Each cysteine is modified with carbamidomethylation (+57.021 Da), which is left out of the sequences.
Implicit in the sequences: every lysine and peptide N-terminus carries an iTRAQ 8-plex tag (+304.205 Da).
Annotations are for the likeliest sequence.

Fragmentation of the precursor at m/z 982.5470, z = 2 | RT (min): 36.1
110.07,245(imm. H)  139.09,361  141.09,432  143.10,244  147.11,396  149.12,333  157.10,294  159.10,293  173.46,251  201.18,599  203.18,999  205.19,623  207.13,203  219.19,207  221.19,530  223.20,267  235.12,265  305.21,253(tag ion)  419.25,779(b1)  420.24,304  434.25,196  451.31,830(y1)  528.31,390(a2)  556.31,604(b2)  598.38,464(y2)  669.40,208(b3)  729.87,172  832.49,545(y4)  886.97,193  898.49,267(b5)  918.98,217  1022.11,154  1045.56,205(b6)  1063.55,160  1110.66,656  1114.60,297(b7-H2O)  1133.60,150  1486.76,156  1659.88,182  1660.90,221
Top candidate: NHLTQFSPHFK
Assignment confidence: 99%
PTMs: only the fixed ones
Theoretical neutral mass: 1963.0889 Da
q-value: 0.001
Neutral mass: 1963.079 Da
Residues the ladder does not order: T4-Q5, P8-H9

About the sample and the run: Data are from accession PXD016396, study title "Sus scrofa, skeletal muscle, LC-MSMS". Sample organism: Sus scrofa domesticus. Protein digestion was performed with trypsin. The spectra come from Orbitrap Fusion, and fragmentation was by HCD.